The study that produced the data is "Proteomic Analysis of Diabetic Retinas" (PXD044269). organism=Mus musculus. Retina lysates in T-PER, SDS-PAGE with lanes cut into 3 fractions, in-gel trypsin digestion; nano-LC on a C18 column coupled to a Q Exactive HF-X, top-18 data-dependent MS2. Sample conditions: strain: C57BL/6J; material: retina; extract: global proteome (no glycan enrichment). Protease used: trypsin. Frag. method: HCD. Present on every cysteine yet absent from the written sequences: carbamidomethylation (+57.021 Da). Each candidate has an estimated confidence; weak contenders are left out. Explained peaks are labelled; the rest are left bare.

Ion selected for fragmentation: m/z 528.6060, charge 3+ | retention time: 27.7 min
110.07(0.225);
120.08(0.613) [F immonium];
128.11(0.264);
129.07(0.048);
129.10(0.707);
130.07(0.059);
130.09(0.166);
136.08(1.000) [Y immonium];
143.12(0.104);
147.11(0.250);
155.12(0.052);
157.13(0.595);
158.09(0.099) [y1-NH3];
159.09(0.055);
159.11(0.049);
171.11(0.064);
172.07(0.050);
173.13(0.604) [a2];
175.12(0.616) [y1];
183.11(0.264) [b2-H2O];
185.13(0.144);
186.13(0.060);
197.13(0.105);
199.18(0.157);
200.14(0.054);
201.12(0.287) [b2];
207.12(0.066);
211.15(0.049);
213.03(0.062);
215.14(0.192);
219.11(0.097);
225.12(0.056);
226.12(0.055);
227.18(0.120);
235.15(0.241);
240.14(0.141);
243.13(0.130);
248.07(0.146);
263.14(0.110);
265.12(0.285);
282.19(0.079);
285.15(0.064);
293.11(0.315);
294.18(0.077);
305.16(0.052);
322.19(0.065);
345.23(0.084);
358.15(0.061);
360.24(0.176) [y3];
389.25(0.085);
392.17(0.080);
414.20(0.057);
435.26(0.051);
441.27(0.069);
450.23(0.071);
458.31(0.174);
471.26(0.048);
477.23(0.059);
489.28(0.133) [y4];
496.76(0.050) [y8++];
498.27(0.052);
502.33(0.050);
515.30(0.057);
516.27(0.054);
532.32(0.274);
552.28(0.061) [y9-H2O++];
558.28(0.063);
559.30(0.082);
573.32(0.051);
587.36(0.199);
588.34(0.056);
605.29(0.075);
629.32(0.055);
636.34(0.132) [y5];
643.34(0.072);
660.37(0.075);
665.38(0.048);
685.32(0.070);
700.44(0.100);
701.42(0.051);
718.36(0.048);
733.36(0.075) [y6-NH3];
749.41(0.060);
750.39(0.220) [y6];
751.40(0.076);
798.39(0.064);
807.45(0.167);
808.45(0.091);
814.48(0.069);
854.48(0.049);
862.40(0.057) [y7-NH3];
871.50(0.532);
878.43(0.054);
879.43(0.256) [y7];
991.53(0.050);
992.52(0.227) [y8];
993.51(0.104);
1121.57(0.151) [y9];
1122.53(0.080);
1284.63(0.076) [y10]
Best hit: VTVYELENFQ[Deamidated]GKR
Conf.: very strong, 99%
Modifications: deamidation on Q10 | Elemental formula: C71H110N18O23 | Calculated mass: 1582.7991 Da | Share of listed intensity explained: 35% | Backbone bonds with an ion: 10 of 12 | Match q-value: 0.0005 | Species: Mus musculus | Measured neutral mass: 1582.796 Da | Order taken from the database: V1-T2, G11-K12